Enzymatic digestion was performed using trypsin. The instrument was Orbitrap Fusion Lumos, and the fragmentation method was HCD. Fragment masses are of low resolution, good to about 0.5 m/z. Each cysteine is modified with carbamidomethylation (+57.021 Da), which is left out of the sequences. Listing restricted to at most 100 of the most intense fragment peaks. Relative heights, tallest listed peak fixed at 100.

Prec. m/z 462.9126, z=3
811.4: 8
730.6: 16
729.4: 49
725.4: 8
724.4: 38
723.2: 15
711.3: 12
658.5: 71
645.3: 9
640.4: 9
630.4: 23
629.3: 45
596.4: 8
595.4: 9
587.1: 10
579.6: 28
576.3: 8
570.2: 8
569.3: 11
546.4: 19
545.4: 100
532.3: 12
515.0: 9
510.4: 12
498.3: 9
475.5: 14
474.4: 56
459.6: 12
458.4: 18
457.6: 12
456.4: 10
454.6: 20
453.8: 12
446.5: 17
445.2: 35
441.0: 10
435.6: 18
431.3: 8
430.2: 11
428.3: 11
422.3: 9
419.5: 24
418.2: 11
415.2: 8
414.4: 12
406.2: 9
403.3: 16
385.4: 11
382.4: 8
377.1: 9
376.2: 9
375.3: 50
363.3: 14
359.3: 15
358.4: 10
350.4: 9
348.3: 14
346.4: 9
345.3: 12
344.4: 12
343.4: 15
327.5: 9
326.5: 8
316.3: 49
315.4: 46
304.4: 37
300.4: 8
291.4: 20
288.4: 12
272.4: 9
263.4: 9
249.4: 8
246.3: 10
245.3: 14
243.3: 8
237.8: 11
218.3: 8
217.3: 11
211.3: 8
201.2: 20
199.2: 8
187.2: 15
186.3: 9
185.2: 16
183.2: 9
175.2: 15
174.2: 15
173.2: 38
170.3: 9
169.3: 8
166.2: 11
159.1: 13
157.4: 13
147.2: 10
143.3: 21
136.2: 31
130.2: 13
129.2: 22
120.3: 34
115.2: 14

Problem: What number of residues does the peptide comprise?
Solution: A total of 13 residues.

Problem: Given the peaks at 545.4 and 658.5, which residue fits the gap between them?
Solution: Difference 113.1, in line with leucine or isoleucine (L/I) (residue mass 113.1).

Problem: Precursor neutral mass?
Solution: It is 1385.716 Da, since (m/z − 1.00728) × 3 gives that value.

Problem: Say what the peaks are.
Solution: 175.2 -> y1, 288.4 -> y2, 403.3 -> y3, 474.4 -> y4, 545.4 -> y5, 658.5 -> y6, 515.0 -> y9²⁺, 629.3 -> y12²⁺, 201.2 -> b2, 359.3 -> b4, 729.4 -> b7, 183.2 -> b2-H2O, 173.2 -> a2, 475.5 -> y4 iso1, 546.4 -> y5 iso1, 730.6 -> b7 iso1

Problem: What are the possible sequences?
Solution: EAASRDVLAADLR
Reliability: good, 90%

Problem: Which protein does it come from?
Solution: Protein mono-ADP-ribosyltransferase PARP16 (Parp16, Q7TMM8), residues 11 to 23.